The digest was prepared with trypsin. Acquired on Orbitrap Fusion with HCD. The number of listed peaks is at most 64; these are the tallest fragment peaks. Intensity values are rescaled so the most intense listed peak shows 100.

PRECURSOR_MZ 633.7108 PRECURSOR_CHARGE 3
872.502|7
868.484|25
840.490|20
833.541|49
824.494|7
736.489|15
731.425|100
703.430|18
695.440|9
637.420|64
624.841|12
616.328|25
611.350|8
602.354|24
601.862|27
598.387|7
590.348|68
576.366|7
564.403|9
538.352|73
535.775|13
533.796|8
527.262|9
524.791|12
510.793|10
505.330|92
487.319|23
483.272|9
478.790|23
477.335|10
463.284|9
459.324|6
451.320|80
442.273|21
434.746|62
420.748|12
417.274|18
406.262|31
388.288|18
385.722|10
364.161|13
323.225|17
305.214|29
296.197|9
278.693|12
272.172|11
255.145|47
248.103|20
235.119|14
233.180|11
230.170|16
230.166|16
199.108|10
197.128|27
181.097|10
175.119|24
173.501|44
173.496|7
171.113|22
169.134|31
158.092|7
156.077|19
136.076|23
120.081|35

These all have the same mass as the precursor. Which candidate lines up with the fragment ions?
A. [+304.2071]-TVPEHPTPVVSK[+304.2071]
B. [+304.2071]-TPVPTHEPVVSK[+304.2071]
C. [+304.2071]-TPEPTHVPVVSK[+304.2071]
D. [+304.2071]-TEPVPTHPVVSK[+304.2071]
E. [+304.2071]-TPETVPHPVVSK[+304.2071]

Selected: A, [+304.2071]-TVPEHPTPVVSK[+304.2071]. In terms of matched b and y ions, the counts are 13 for A, 8 for B, 8 for C, 9 for D and 8 for E.

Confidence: 99%
Peak identities: y1 451.320, y2 538.352, y3 637.420, y4 736.489, y5 833.541, y5^2 417.274, b1 406.262, b2 505.330, b4 731.425, b5 868.484, b5^2 434.746, b6^2 483.272, b7^2 533.796, b2-18 487.319, b7-18^2 524.791, a2 477.335, a4 703.430, a5 840.490, internal VP-28 169.134, internal PT-28 171.113, internal PT-18 181.097, internal VP 197.128, internal PT 199.108, internal HP 235.119, internal PVV 296.197, internal PEH 364.161, cleaved tag 305.214